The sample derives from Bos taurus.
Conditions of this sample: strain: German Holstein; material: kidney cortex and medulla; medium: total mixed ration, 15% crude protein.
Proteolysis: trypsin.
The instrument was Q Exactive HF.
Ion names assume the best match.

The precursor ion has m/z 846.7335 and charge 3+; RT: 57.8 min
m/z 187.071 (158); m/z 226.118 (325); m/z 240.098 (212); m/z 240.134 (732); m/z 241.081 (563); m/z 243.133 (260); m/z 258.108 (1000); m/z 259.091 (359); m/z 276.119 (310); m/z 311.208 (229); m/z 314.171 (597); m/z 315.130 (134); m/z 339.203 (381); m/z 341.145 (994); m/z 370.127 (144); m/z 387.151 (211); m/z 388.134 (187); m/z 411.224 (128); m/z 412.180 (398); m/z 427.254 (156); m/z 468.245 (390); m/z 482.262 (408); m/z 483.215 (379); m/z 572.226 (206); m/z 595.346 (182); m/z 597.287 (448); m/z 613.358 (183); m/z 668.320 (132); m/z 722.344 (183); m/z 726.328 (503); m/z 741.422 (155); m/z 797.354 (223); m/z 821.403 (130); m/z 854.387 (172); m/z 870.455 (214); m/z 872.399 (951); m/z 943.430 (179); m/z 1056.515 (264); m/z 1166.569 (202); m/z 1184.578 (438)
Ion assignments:
276.119: y2 +EQ
872.399: y8
943.430: y9 +A
243.133: b2 +LE
314.171: b3 +A
427.254: b4 +L
613.358: b6 +SV
870.455: b8 +QE
1056.515: b10 +GE
1184.578: b11 +Q
258.108: y2-H2O
259.091: y2-NH3
387.151: y3-H2O
388.134: y3-NH3
854.387: y8-H2O
595.346: b6-H2O
1166.569: b11-H2O
187.071: int(EG)
226.118: int(QP)
240.134: int(AAP)
315.130: int(QEG)
339.203: int(PAAV)
341.145: int(PQD)
412.180: int(GEQP)
468.245: int(PAAVE)
597.287: int(PAAVEE)
Best hit: LEALSVQEGEQPQDAAPAAVEEEQ
Estimated confidence: fairly high
Lower-ranked matches: nothing close
Modifications: none
Chemical formula: C106H168N28O44
Precursor error: +0.7 ppm
Intensity explained: 73%
Backbone bonds with an ion: 10 of 23
Species: Bos taurus
Neutral mass: 2537.179 Da
Order not shown by the fragments: L1-E2, S5-V6, Q7-E8, G9-E10, P12-A15, P17-E22, E23-Q24